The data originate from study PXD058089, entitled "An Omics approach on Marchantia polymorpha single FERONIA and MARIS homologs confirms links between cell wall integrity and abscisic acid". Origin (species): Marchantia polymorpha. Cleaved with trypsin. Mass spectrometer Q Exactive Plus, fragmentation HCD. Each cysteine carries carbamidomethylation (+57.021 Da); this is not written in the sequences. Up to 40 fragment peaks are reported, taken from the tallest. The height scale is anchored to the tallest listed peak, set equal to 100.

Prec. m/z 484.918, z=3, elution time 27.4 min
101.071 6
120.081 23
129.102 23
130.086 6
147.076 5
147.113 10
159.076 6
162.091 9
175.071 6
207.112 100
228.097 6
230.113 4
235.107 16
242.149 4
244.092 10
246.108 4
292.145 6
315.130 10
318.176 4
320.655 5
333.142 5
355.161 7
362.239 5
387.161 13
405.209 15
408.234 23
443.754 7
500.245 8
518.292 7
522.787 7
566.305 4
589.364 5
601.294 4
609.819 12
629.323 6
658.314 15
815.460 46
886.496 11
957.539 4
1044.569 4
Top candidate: SFSSSAAPEQVSKK
Probability: 99%
Modifications: none
Molecular formula: C62H101N17O23
Monoisotopic mass: 1451.7256 Da
Bonds covered: 9 of 13
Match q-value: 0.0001
Assigned peaks:
101.071 6 immonium Q
120.081 23 immonium F
129.102 23 y1-H2O
130.086 6 y1-NH3
147.076 5 SS-CO internal
147.113 10 y1
159.076 6 SA internal
162.091 9 ?
175.071 6 SS internal
207.112 100 a2
228.097 6 SSA-H2O internal
230.113 4 SAA internal
235.107 16 b2
242.149 4 ?
244.092 10 ?
246.108 4 SSA internal
292.145 6 ?
315.130 10 ?
318.176 4 ?
320.655 5 ?
333.142 5 SSSA internal
355.161 7 PEQ internal
362.239 5 y3
387.161 13 ?
405.209 15 ?
408.234 23 y7++
443.754 7 y8++
500.245 8 ?
518.292 7 ?
522.787 7 y10++
566.305 4 y11++
589.364 5 y5
601.294 4 ?
609.819 12 y12++
629.323 6 ?
658.314 15 ?
815.460 46 y7
886.496 11 y8
957.539 4 y9
1044.569 4 y10